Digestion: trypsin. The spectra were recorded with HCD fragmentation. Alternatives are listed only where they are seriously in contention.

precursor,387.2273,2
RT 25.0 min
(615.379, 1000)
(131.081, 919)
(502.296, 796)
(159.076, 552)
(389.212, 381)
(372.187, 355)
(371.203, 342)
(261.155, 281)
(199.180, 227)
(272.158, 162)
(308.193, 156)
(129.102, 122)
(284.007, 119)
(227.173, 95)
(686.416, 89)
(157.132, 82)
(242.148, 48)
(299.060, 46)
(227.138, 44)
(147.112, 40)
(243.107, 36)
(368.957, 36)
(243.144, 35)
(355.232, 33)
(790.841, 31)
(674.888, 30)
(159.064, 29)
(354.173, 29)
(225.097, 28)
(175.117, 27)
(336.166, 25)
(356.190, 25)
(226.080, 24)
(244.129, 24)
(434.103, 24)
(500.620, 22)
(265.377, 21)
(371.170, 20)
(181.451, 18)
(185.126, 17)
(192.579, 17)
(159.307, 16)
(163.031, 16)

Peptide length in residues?
7 residues long.

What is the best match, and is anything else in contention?
SALIQNK, confident

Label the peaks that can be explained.
- y1 +K, 147.112
- y2 +N, 261.155
- y3 +Q, 389.212
- y4 +I, 502.296
- y5 +L, 615.379
- y5(2+), 308.193
- y6 +A, 686.416
- b2 +SA, 159.076
- b3 +L, 272.158
- y1-18, 129.102
- y2-18, 243.144
- y2-17, 244.129
- y3-18, 371.203
- y3-17, 372.187
- a2, 131.081
- internal AL-28, 157.132
- internal AL, 185.126
- internal LI-28, 199.180
- internal LI, 227.173
- internal IQ, 242.148
- internal QN, 243.107
- internal LIQ, 355.232
- internal IQN, 356.190

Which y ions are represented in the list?
y1, y2, y3, y4, y5 and y6.